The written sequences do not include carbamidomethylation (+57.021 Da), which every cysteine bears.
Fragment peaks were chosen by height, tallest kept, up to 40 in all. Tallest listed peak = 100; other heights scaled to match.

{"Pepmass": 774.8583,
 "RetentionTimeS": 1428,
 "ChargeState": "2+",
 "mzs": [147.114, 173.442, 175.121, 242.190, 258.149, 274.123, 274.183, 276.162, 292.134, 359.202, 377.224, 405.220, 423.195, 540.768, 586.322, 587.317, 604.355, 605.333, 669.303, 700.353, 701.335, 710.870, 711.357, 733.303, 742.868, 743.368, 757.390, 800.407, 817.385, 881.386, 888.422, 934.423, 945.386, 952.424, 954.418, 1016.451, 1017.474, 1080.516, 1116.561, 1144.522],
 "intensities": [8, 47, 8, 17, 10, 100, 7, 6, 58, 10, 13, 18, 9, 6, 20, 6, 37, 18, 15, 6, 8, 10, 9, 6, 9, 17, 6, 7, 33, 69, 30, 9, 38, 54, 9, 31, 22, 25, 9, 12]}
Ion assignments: 274.123: b3-18; 881.386: y7-64; 292.134: b3; 952.424: y8-64; 945.386: y7; 604.355: b6; 1080.516: y9-64; 405.220: b4; 669.303: y5-64; 377.224: a4; 1144.522: y9; 258.149: y2-18; 742.868: precursor-64(2+); 423.195: y3; 147.114: y1; 733.303: y5; 276.162: y2
Top candidate: GSFLKAPDM(ox)YM(ox)EK, probability 99%
Modified residues: oxidation on M9 and oxidation on M11
Formula: C68H105N15O22S2
Calculated monoisotopic mass: 1547.7000 Da
Intensity explained: 59%
Backbone bonds with an ion: 7 of 12
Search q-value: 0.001
Protein: Fructose-1,6-bisphosphatase (glpX, D5RCD7)
Protein's organism: Fusobacterium nucleatum
Neutral mass: 1547.702 Da

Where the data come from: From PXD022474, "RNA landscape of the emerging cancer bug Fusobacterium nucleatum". The sample is from Fusobacterium nucleatum subsp. nucleatum ATCC 23726. Conditions of this sample: strain: ATCC 23726. Proteolysis was carried out with trypsin. Mass spectrometer Orbitrap Fusion, fragmentation HCD.